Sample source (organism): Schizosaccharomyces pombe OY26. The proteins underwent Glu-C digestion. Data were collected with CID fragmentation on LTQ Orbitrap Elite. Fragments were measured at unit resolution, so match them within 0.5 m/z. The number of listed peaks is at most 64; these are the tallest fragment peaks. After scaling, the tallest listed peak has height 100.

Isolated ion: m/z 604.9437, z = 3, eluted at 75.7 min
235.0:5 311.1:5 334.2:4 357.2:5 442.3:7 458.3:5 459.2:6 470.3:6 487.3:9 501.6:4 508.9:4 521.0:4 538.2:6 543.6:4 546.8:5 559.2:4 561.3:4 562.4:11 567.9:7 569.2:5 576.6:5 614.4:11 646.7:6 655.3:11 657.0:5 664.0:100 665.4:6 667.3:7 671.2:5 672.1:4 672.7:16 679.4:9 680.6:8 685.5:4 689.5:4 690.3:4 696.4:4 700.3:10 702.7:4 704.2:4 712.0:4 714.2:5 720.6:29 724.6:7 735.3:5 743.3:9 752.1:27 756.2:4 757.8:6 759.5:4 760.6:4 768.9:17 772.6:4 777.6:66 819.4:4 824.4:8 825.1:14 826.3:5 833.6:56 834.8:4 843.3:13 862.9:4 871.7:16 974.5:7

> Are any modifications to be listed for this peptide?
None to report.

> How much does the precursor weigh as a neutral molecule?
Using (m/z − 1.00728) × 3, the mass is 1811.809 Da.

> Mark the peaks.
311.1,y2 +YE
679.4,y6
614.4,y10++
664.0,y11++ +V
720.6,y12++ +I
777.6,y13++ +N
843.3,y14++ +M
562.4,y14+++
871.7,y15++ +G
487.3,b5
752.1,b14++
833.6,b15++ +Y
743.3,b14-H2O++ or b14-NH3++

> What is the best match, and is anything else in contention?
AGMNIVRMNFSHGSYE
ID confidence: 99%
Lower-ranked matches: -

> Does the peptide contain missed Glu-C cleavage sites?
No missed cleavages.

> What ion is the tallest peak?
The annotation at m/z 664.0 is y11++, which stands for the last 11 residues (VRMNFSHGSYE), charge 2+.